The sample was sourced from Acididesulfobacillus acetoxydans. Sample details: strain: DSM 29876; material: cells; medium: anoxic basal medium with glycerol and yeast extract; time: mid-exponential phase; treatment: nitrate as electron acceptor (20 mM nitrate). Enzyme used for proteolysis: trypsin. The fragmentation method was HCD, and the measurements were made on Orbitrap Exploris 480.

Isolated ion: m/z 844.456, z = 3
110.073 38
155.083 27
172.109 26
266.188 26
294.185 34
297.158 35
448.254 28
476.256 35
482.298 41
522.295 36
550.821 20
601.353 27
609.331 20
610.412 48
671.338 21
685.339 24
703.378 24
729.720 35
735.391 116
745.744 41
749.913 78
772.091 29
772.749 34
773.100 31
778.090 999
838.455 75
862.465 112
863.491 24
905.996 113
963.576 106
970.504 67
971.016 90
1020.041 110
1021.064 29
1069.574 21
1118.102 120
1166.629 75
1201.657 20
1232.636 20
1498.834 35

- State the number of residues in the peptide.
  It contains 24 residues.

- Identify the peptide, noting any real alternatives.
  QAPPVVESPQPAETHPQGAPPLRK 99%

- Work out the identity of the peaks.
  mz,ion
110.073,imm H
172.109,a2
297.158,b3
476.256,b5-NH3
482.298,y9^2
522.295,int. PPVVE
550.821,y10^2
601.353,y11^2
609.331,int. PPVVES
610.412,y5
703.378,b7-H2O
749.913,y14^2
778.090,y22^3
838.455,p-H2O^3
862.465,y16^2
905.996,y17^2
963.576,y9
970.504,y18^2
1020.041,y19^2
1069.574,y20^2
1118.102,y21^2
1166.629,y22^2
1201.657,y11
1498.834,y14